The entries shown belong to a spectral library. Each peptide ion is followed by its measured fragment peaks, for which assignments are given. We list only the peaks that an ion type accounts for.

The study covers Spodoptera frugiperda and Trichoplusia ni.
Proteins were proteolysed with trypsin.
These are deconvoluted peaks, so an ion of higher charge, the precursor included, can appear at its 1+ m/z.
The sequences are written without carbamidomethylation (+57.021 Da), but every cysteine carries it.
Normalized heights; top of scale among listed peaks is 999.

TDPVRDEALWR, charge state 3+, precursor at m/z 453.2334
158.092 67 y1-NH3
159.091 430 Imm-W
175.119 334 y1
189.087 161 a2
217.082 131 b2
344.173 42 y2-NH3
361.199 80 y2
468.257 34 internal DPVR
474.282 44 y3
545.319 50 y4
562.798 45 y9-NH3^2
569.304 25 b5
597.296 70 internal PVRDE
668.337 58 internal PVRDEA
674.364 51 y5
789.385 47 y6
928.466 43 y7-NH3
945.491 63 y7
1027.531 29 y8-NH3
1044.558 201 y8
1141.612 999 y9
Reliability: 99%

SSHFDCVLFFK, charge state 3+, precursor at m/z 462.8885
110.072 234 Imm-H
120.081 999 Imm-F
129.102 331 y1-H2O
130.086 196 y1-NH3
133.043 121 Imm-C(cam)
147.113 391 y1
185.165 36 internal VL-CO
213.160 30 internal VL
225.098 46 internal SH
233.165 185 internal LF-CO
261.160 169 internal LF
267.149 137 internal FF-CO
276.171 67 y2-H2O
285.134 106 internal HF
294.123 58 b3-H2O
294.181 486 y2
295.146 26 internal FF
312.130 143 b3
367.631 20 b6^2
372.165 20 internal SHF
400.162 82 internal HFD
431.205 24 a4
441.249 247 y3
459.199 74 b4
487.194 24 internal SHFD
554.334 245 y4
556.215 54 b5-H2O
560.194 14 internal HFDC
574.226 228 b5
653.405 28 y5
706.261 87 a6
716.241 29 b6-H2O
734.255 180 b6
805.328 40 a7
833.319 17 b7
Reliability: 99%

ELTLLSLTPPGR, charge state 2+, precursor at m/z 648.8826
158.092 77 y1-NH3
175.119 498 y1
215.139 601 a2
225.123 163 b2-H2O
243.133 261 b2
326.171 468 b3-H2O
344.180 212 b3
409.216 281 y4-NH3
426.244 783 y4
439.255 181 b4-H2O
527.293 386 y5
640.378 253 y6
727.408 999 y7
840.493 563 y8
953.579 148 y9
1054.630 148 y10
Reliability: 99%

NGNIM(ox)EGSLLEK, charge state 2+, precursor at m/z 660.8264
129.102 999 y1-H2O
130.086 451 y1-NH3
144.077 181 a2
147.113 790 y1
155.045 172 b2-NH3
172.072 920 b2
258.145 502 y2-H2O
269.088 368 b3-NH3
276.155 409 y2
286.115 679 b3
389.239 352 y3
399.197 113 b4
502.325 148 y4
589.350 277 y5
646.380 535 y6
757.409 191 y7-H2O
775.421 550 y7
858.457 517 y8-CH4SO
922.455 457 y8
971.542 215 y9-CH4SO
1035.542 124 y9
Reliability: 99%

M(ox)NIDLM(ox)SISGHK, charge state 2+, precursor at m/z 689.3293
110.071 953 Imm-H
129.102 999 y1-H2O
130.086 443 y1-NH3
147.113 679 y1
198.087 349 b2-CH4SO
245.058 214 b2-NH3
262.086 890 b2
311.171 257 b3-CH4SO
341.192 247 y3
347.173 111 a3
375.169 564 b3
428.224 453 y4
473.169 97 b4-NH3
490.191 143 b4
628.345 302 y6
711.378 268 y7-CH4SO
775.376 276 y7
888.453 226 y8
939.488 681 y9-CH4SO
985.480 97 y9-H2O
1003.486 445 y9
1052.578 179 y10-CH4SO
Reliability: 90%
Could also be: M(ox)NIDLM(ox)SISHGK (5%)

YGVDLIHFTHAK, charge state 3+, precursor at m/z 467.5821
110.071 167 Imm-H
120.081 44 Imm-F
129.102 217 y1-H2O
130.086 60 y1-NH3
136.075 999 Imm-Y
147.112 90 y1
157.097 63 internal GV
193.097 39 a2
200.138 23 y2-H2O
201.123 52 y2-NH3
209.103 32 internal HA
215.102 17 internal VD
218.149 66 y2
221.091 60 b2
229.118 36 internal DL
239.113 23 internal TH
251.150 18 internal IH
272.123 181 internal GVD
285.134 31 internal HF
310.149 19 internal THA
328.188 25 internal VDL
355.208 56 y3
385.207 41 internal GVDL
456.256 78 y4
457.215 10 internal FTHA
479.261 15 internal DLIH
523.238 13 internal HFTH
585.312 15 y5-H2O
603.323 90 y5
722.371 23 y6-H2O
740.381 252 y6
836.442 19 y7-NH3
853.465 84 y7
966.551 32 y8
1063.562 12 y9-H2O
1081.576 63 y9
1237.665 31 y11
Reliability: 99%